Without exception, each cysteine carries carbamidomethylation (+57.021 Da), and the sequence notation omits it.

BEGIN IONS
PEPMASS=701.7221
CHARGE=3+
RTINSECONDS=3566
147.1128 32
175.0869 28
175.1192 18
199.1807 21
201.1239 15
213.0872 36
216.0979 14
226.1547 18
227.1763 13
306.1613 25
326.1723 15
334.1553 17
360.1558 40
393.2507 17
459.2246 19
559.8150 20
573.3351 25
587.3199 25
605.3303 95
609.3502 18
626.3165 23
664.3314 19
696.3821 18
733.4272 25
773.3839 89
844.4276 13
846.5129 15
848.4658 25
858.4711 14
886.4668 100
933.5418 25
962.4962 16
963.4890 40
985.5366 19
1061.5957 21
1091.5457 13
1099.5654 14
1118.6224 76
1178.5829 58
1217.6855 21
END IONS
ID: KPDIDGFLVGGASLKPDFVK (confidence 99%)
Modified residues: none
Molecular formula: C98H155N23O28
Calculated mass: 2102.1412 Da
Bond coverage: 12 of 19
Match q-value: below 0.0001
Residues the ladder does not order: K1-P2, D3-G6, G11-A12, P16-D17, F18-V19
Peak annotations: [(147.1128, "y1 +K"), (393.2507, "y3 +FV"), (605.3303, "y5 +PD"), (733.4272, "y6 +K"), (846.5129, "y7 +L"), (933.5418, "y8 +S"), (1061.5957, "y10 +GA"), (1118.6224, "y11 +G"), (559.8150, "y11++"), (1217.6855, "y12 +V"), (609.3502, "y12++"), (226.1547, "b2 +KP"), (626.3165, "b6"), (773.3839, "b7 +F"), (886.4668, "b8 +L"), (985.5366, "b9 +V"), (587.3199, "y5-H2O"), (858.4711, "a8"), (201.1239, "SL internal"), (213.0872, "PD internal"), (216.0979, "GAS internal"), (326.1723, "PDI internal"), (360.1558, "PDF internal"), (459.2246, "PDFV internal")]

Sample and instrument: Enzyme: trypsin. The spectra were recorded with HCD fragmentation.